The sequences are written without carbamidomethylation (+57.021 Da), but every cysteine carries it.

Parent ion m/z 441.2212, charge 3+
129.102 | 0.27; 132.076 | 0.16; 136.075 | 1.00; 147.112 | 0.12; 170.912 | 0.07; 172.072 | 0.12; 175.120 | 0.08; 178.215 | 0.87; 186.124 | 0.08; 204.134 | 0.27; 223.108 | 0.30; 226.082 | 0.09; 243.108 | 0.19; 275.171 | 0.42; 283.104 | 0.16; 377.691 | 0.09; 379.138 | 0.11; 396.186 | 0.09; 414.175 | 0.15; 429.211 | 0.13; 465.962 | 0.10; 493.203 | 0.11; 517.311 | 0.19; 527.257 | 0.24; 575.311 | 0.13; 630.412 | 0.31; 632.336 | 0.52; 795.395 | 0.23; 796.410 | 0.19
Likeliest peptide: NQGNLYDK[+114.0429]AGK, 0.99
Calculated monoisotopic mass: 1320.6422 Da | Precursor error: -0.3 ppm | Matched intensity: 62% | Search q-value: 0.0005 | Protein match: Dolichyl-diphosphooligosaccharide--protein glycosyltransferase subunit STT3B (STT3B, Q8TCJ2) | Residues: 506-516 | Observed mass: 1320.642 Da | Order not shown by the fragments: N1-Q2, G3-N4
Ions assigned: 129.102 y1-H2O; 136.075 Imm-Y; 147.112 y1; 172.072 int GN; 186.124 y2-H2O; 204.134 y2; 226.082 b2-NH3; 243.108 b2; 275.171 y3; 283.104 b3-NH3; 414.175 b4; 429.211 int DK[+114.0429]A; 517.311 y4; 527.257 b5; 632.336 y5; 795.395 y6

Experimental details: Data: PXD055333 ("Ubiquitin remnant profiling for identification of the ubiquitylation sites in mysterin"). Sample origin: Homo sapiens. Sample conditions: strain: HEK293T; material: cells; extract: K-ε-GG ubiquitin remnant peptide enrichment. The peptides come from proteins digested with trypsin. MS/MS on Orbitrap Fusion Lumos, fragmentation by HCD.